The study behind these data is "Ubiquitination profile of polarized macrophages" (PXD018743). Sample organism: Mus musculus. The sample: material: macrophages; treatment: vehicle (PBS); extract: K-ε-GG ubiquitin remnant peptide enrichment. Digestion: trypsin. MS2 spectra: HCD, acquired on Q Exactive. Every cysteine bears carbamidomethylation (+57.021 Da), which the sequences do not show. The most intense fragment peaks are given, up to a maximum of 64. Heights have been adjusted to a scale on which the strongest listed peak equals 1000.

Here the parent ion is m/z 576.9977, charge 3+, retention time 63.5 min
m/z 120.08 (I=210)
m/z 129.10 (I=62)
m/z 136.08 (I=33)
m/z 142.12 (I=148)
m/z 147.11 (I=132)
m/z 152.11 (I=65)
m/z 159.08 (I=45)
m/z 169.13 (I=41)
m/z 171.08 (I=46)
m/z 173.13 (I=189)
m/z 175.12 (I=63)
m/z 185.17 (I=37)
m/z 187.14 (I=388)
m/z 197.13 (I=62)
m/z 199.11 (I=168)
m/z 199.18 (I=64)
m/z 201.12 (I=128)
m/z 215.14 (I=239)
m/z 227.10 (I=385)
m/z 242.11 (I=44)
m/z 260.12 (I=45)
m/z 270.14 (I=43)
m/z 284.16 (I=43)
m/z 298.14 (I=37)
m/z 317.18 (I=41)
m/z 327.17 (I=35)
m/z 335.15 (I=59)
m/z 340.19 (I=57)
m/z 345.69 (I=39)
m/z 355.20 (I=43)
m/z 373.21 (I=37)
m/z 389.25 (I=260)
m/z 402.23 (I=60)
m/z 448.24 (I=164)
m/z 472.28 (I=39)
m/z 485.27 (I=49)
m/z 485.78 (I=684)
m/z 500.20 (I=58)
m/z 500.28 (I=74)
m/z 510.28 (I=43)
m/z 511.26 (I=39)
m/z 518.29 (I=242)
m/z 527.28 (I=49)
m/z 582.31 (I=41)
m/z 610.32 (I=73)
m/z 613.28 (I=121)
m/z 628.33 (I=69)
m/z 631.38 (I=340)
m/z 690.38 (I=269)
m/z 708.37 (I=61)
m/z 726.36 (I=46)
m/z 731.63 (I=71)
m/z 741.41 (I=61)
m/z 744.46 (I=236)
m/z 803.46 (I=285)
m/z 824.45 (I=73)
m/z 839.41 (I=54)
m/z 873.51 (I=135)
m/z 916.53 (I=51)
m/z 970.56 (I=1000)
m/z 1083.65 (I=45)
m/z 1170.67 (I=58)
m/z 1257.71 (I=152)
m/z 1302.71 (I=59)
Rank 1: LTSAVSSLPELLEK(gg)K
Confidence: 99%
Not ruled out: none in contention
Calculated monoisotopic mass: 1727.9669 Da
Precursor error: +2.5 ppm
Cleavages seen: 12 of 14
Protein: Sec1 family domain-containing protein 1 (Scfd1, Q8BRF7)
Measured neutral mass: 1727.971 Da
Residues the ladder does not order: L1-T2, S3-A4
Identified fragments:
mz,ion
129.10,y1-H2O
147.11,y1
159.08,internal-SA
173.13,internal-SL-CO
187.14,a2
197.13,b2-H2O
199.11,internal-PE-CO
201.12,internal-SL
215.14,b2
227.10,internal-PE
242.11,internal-TSA-H2O
260.12,internal-TSA
284.16,b3-H2O
340.19,internal-LPE
355.20,b4-H2O
373.21,b4
389.25,y2
472.28,b5
485.27,internal-LEK(gg)
485.78,y7 2+
500.28,y3-H2O
518.29,y3
582.31,internal-PELLE
628.33,b7-H2O
631.38,y4
741.41,b8-H2O
744.46,y5
824.45,internal-PELLEK(gg)
873.51,y6
970.56,y7
1083.65,y8
1170.67,y9
1257.71,y10